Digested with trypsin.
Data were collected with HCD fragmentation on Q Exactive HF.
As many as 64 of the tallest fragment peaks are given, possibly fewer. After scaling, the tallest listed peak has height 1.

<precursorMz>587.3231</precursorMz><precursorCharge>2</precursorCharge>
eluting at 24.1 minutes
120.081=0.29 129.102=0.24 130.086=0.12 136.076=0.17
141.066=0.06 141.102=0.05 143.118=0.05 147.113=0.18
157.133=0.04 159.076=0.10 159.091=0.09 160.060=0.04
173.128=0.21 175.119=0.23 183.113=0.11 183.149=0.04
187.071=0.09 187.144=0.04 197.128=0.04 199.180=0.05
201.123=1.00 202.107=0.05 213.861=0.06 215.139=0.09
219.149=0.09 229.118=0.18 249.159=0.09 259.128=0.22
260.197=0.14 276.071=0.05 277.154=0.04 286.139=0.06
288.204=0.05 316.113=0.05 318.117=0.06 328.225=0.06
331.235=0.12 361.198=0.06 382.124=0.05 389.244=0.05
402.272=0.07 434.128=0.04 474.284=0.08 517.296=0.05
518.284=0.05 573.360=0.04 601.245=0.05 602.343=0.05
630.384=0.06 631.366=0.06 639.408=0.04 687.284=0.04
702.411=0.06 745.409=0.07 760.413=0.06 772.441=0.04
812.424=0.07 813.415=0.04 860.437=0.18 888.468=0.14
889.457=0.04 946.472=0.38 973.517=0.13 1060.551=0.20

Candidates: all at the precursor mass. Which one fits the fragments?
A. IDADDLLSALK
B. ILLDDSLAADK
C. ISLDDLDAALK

C fits best.

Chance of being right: 99%
Annotation:
  147.113 y1
  260.197 y2
  331.235 y3
  402.272 y4
  517.296 y5
  630.384 y6
  745.409 y7
  860.437 y8
  973.517 y9
  1060.551 y10
  201.123 b2
  129.102 y1-H2O
  130.086 y1-NH3
  183.113 b2-H2O
  173.128 a2